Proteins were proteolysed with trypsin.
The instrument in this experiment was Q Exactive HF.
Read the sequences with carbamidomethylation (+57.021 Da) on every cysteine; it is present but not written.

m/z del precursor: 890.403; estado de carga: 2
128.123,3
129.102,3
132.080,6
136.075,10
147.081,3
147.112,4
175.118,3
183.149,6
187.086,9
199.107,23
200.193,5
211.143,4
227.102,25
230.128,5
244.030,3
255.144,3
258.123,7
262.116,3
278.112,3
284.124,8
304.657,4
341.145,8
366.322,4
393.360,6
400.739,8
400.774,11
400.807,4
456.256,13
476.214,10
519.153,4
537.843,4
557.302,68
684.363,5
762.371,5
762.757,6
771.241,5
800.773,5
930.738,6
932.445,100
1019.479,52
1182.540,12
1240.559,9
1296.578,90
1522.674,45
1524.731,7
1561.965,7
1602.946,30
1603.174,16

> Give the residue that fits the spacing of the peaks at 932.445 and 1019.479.
The interval measures 87.034 and matches serine (S), residue mass 87.032.

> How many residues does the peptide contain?
The peptide has 16 residues.

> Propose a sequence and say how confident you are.
AWPEGGYSPYDTPSPR (confident)

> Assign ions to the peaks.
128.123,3 [unknown]
129.102,3 [unknown]
132.080,6 [unknown]
136.075,10 [Y immonium]
147.081,3 [unknown]
147.112,4 [unknown]
175.118,3 [y1+]
183.149,6 [unknown]
187.086,9 [unknown]
199.107,23 [int. TP]
200.193,5 [unknown]
211.143,4 [unknown]
227.102,25 [int. PE]
230.128,5 [a2+]
244.030,3 [unknown]
255.144,3 [y2-NH3+]
258.123,7 [b2+]
262.116,3 [unknown]
278.112,3 [int. GGY]
284.124,8 [int. PEG]
304.657,4 [unknown]
341.145,8 [int. PEGG]
366.322,4 [unknown]
393.360,6 [unknown]
400.739,8 [unknown]
400.774,11 [unknown]
400.807,4 [unknown]
456.256,13 [y4+]
476.214,10 [unknown]
519.153,4 [unknown]
537.843,4 [unknown]
557.302,68 [y5+]
684.363,5 [unknown]
762.371,5 [unknown]
762.757,6 [unknown]
771.241,5 [unknown]
800.773,5 [unknown]
930.738,6 [unknown]
932.445,100 [y8+]
1019.479,52 [y9+]
1182.540,12 [y10+]
1240.559,9 [unknown]
1296.578,90 [y12+]
1522.674,45 [y14+]
1524.731,7 [unknown]
1561.965,7 [unknown]
1602.946,30 [unknown]
1603.174,16 [unknown]

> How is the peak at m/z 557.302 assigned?
The ion at m/z 557.302 is y5+, corresponding to the last 5 residues (TPSPR), charge 1+.